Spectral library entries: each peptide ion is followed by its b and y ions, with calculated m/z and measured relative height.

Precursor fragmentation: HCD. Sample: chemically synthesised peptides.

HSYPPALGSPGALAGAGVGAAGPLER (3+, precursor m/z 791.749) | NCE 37
- 175.119/25 "y(1)"
- 225.098/13 "b(2)"
- 243.111/2 "b(4)++"
- 291.637/1 "b(5)++"
- 304.162/3 "y(2)"
- 327.156/1 "b(6)++"
- 383.698/6 "b(7)++"
- 388.162/18 "b(3)"
- 412.208/10 "b(8)++"
- 455.725/9 "b(9)++"
- 485.214/2 "b(4)"
- 514.298/16 "y(4)"
- 532.762/13 "b(11)++"
- 568.280/10 "b(12)++"
- 571.320/50 "y(5)"
- 624.822/6 "b(13)++"
- 642.357/31 "y(6)"
- 653.304/20 "b(6)"
- 660.341/5 "b(14)++"
- 688.852/3 "b(15)++"
- 713.394/23 "y(7)"
- 766.388/19 "b(7)"
- 770.416/100 "y(8)"
- 823.410/12 "b(8)"
- 869.484/16 "y(9)"
- 910.442/37 "b(9)"
- 926.505/47 "y(10)"
- 997.543/10 "y(11)"
- 1054.564/45 "y(12)"
- 1064.516/5 "b(11)"
- 1118.590/3 "y(25)++"
- 1125.601/22 "y(13)"
- 1135.553/21 "b(12)"
- 1238.685/6 "y(14)"
- 1248.637/5 "b(13)"
- 1319.674/2 "b(14)"
- 1366.744/1 "y(16)"
- 1463.797/1 "y(17)"
- 1504.754/1 "b(17)"

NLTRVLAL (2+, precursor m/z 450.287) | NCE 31
- 132.102/60 "y(1)"
- 203.139/29 "y(2)"
- 228.134/9 "b(2)"
- 292.679/7 "b(5)++"
- 485.283/18 "b(4)"
- 571.393/10 "y(5)"
- 584.352/25 "b(5)"
- 672.440/100 "y(6)"
- 697.436/38 "b(6)"
- 768.473/27 "b(7)"
- 785.524/11 "y(7)"

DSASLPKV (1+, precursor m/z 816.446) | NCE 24
- 246.181/2 "y(2)"
- 343.234/100 "y(3)"
- 361.135/4 "b(4)"
- 456.318/5 "y(4)"
- 474.219/3 "b(5)"
- 543.350/4 "y(5)"
- 571.272/2 "b(6)"
- 614.387/2 "y(6)"
- 699.367/3 "b(7)"
- 701.419/9 "y(7)"

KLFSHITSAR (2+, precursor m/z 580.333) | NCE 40
- 175.119/100 "y(1)"
- 242.186/17 "b(2)"
- 246.156/12 "y(2)"
- 333.188/12 "y(3)"
- 342.693/27 "y(6)++"
- 386.209/10 "y(7)++"
- 389.255/7 "b(3)"
- 434.236/46 "y(4)"
- 459.743/12 "y(8)++"
- 516.285/5 "y(9)++"
- 547.320/46 "y(5)"
- 684.379/32 "y(6)"
- 771.411/51 "y(7)"
- 918.479/61 "y(8)"
- 1031.563/20 "y(9)"

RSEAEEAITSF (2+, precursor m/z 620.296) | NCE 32
- 166.086/43 "y(1)"
- 253.118/47 "y(2)"
- 351.656/6 "b(6)++"
- 354.166/9 "y(3)"
- 373.183/2 "b(3)"
- 387.175/12 "b(7)++"
- 444.220/3 "b(4)"
- 494.241/15 "b(9)++"
- 573.263/10 "b(5)"
- 702.305/45 "b(6)"
- 773.342/100 "b(7)"
- 886.427/69 "b(8)"
- 987.474/31 "b(9)"
- 1074.506/8 "b(10)"

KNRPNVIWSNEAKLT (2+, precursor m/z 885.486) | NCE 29
- 233.150/3 "y(2)"
- 361.245/17 "y(3)"
- 399.246/10 "b(3)"
- 411.751/1 "b(7)++"
- 432.282/7 "y(4)"
- 504.791/2 "b(8)++"
- 548.307/1 "b(9)++"
- 561.324/2 "y(5)"
- 605.328/7 "b(10)++"
- 610.342/2 "b(5)"
- 669.849/24 "b(11)++"
- 675.367/2 "y(6)"
- 705.368/33 "b(12)++"
- 709.410/7 "b(6)"
- 762.399/5 "y(7)"
- 769.415/67 "b(13)++"
- 821.439/2 "y(14)++"
- 822.494/22 "b(7)"
- 825.957/100 "b(14)++"
- 948.479/4 "y(8)"
- 1008.574/16 "b(8)"
- 1061.563/2 "y(9)"
- 1095.606/4 "b(9)"
- 1209.649/8 "b(10)"
- 1338.691/20 "b(11)"
- 1371.727/2 "y(12)"
- 1409.728/24 "b(12)"
- 1537.823/2 "b(13)"

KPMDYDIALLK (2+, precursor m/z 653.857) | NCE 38
- 147.113/100 "y(1)"
- 226.155/25 "b(2)"
- 260.197/76 "y(2)"
- 357.195/11 "b(3)"
- 373.281/28 "y(3)"
- 375.660/3 "b(6)++"
- 432.202/2 "b(7)++"
- 444.318/34 "y(4)"
- 467.721/1 "b(8)++"
- 472.222/11 "b(4)"
- 557.402/23 "y(5)"
- 589.810/11 "y(10)++"
- 635.286/7 "b(5)"
- 672.429/8 "y(6)"
- 750.313/41 "b(6)"
- 863.397/34 "b(7)"
- 934.434/59 "b(8)"
- 950.519/23 "y(8)"
- 1047.518/21 "b(9)"
- 1081.560/22 "y(9)"
- 1160.602/2 "b(10)"
- 1178.613/18 "y(10)"

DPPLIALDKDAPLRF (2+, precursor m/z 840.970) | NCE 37
- 213.087/34 "b(2)"
- 310.140/59 "b(3)"
- 322.187/3 "y(2)"
- 423.224/39 "b(4)"
- 423.745/1 "y(7)++"
- 481.259/1 "y(8)++"
- 532.324/17 "y(4)"
- 536.308/11 "b(5)"
- 537.801/2 "y(9)++"
- 573.319/7 "y(10)++"
- 603.361/100 "y(5)"
- 607.345/11 "b(6)"
- 629.861/7 "y(11)++"
- 686.403/2 "y(12)++"
- 718.388/14 "y(6)"
- 720.429/6 "b(7)"
- 734.930/19 "y(13)++"
- 783.456/33 "y(14)++"
- 846.483/43 "y(7)"
- 961.510/27 "y(8)"
- 963.551/6 "b(9)"
- 1074.594/27 "y(9)"
- 1145.631/60 "y(10)"
- 1258.715/28 "y(11)"
- 1371.799/12 "y(12)"
- 1468.852/32 "y(13)"